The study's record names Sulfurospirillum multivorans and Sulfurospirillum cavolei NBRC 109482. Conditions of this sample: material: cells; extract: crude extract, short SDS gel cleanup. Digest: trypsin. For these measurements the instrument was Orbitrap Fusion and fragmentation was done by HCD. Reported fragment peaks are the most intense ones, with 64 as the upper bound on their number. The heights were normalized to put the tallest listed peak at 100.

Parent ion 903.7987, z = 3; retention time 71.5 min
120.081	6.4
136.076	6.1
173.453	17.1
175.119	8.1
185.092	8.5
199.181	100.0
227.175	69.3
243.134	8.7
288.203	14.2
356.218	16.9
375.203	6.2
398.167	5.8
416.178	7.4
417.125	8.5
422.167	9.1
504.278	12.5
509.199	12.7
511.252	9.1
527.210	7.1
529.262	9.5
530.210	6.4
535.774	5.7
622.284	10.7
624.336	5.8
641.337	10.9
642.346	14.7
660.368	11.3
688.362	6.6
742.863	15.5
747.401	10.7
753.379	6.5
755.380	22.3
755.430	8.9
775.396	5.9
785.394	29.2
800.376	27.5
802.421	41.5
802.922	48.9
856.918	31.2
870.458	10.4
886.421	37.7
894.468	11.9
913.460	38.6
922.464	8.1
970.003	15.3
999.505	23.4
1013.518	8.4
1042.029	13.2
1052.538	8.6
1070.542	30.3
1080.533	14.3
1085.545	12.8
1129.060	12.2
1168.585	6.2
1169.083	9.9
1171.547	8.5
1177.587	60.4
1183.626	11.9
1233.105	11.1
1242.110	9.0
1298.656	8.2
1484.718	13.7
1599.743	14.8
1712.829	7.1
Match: LIEPSSGSILIDGEDIAIMNHSELR (0.99)
PTMs: none
Monoisotopic mass: 2708.3691 Da
Precursor mass error: +1.9 ppm
Matched intensity: 72%
Protein match: L-proline glycine betaine ABC transport system ATP-binding protein ProV (proV, A0AA86AJD5)
Position in protein: 78-102
Measured neutral mass: 2708.374 Da
Assignments:
| m/z | ion |
|---|---|
| 199.18 | a2+ |
| 227.18 | b2+ |
| 1177.59 | y22++ |
| 913.46 | y16++ |
| 886.42 | y7+ |
| 856.92 | y15++ |
| 1070.54 | y9+ |
| 785.39 | y22+++ |
| 800.38 | y14++ |
| 999.51 | y8+ |
| 755.38 | y6+ |
| 356.22 | b3+ |
| 742.86 | y13++ |
| 970.00 | y17++ |
| 1599.74 | y14+ |
| 288.20 | y2+ |
| 1484.72 | y13+ |
| 1042.03 | y19++ |
| 1085.55 | y20++ |
| 504.28 | y4+ |
| 1129.06 | y21++ |
| 1183.63 | y10+ |
| 1233.11 | y23-H2O++ |
| 641.34 | y5+ |
| 1169.08 | y22-NH3++ |
| 529.26 | int(PSSGSI) |
| 1242.11 | y23++ |
| 243.13 | int(IE) |
| 1052.54 | y9-H2O+ |
| 417.13 | int(DGED) |
| 185.09 | int(PS) |
| 1013.52 | y18++ |
| 1298.66 | y11+ |
| 175.12 | y1+ |
| 416.18 | int(PSSGS) |
| 1712.83 | y15+ |
| 753.38 | b8-H2O+ |
| 1168.59 | y22-H2O++ |
| 535.77 | y9++ |